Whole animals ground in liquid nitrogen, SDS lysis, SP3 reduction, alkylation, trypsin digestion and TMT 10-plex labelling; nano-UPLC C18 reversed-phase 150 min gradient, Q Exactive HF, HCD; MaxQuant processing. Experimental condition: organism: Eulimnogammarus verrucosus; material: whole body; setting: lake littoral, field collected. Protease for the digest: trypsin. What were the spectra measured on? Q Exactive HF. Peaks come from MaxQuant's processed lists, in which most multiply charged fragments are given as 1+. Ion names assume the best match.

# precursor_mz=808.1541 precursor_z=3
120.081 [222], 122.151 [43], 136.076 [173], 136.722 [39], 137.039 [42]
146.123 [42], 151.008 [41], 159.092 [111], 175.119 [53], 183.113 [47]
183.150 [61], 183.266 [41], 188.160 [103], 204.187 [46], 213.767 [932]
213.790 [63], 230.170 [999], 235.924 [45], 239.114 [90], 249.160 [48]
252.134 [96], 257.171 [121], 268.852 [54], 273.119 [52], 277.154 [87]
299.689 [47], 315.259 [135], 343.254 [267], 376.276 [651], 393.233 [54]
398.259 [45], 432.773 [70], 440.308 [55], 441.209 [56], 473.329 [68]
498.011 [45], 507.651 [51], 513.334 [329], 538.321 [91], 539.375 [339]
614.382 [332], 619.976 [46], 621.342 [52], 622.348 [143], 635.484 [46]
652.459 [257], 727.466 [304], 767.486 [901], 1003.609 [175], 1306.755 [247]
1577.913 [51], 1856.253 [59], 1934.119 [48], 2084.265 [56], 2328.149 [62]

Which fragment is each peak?
- y(1), 376.276
- y(2), 513.334
- y(2)^2, 257.171
- y(3), 614.382
- y(4), 727.466
- y(6), 1003.609
- b(1), 343.254
- b(2), 440.308
- b(3), 539.375
- b(4), 652.459
- b(5), 767.486
- b(11), 1306.755
- a(1), 315.259
- internal TH, 239.114
- internal LY-CO, 249.160
- internal TGN, 273.119
- internal LY, 277.154
- internal PATGN, 441.209
- immonium Y, 136.076
- tag ion, 230.170

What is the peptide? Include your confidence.
(tmt)-LPVIDPATGNVLYIITHK(tmt)
Confidence: 0.99